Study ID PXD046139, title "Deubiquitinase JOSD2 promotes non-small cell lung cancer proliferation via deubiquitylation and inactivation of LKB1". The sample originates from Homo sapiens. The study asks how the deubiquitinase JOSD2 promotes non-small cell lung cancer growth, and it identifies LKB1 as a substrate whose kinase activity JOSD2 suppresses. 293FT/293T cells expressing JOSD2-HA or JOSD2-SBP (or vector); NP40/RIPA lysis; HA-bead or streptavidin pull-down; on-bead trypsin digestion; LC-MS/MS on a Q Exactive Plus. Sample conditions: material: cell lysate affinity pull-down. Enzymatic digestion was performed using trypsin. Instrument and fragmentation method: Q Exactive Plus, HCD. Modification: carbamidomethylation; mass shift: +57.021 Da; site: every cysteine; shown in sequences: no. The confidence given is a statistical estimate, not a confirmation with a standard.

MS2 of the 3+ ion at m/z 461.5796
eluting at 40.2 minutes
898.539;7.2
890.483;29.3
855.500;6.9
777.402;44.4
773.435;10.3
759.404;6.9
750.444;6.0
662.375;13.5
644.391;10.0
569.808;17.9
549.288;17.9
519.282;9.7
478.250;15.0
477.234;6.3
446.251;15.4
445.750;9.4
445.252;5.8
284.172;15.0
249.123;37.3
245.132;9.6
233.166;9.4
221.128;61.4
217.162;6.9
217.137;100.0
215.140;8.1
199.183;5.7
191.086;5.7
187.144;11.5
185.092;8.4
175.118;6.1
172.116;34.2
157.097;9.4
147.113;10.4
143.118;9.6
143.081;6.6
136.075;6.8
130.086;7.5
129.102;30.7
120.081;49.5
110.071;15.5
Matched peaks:
147.113 y1
284.172 y2
478.250 y4
549.288 y5
662.375 y6
777.402 y7
890.483 y8
445.750 y8++
519.282 y9++
569.808 y10++
245.132 b2
129.102 y1-H2O
130.086 y1-NH3
217.137 a2
187.144 int IT-CO
215.140 int IT
221.128 int TF-CO
249.123 int TF
477.234 int TFID
110.071 imm. H
120.081 imm. F
Best match: MITFIDLAGHHK
Probability correct: 0.99
PTMs: none | Chemical formula: C63H99N17O16S | Calculated mass: 1381.7176 Da | Share of listed intensity explained: 75% | Species: Homo sapiens | Residues the ladder does not order: M1-I2, G9-H10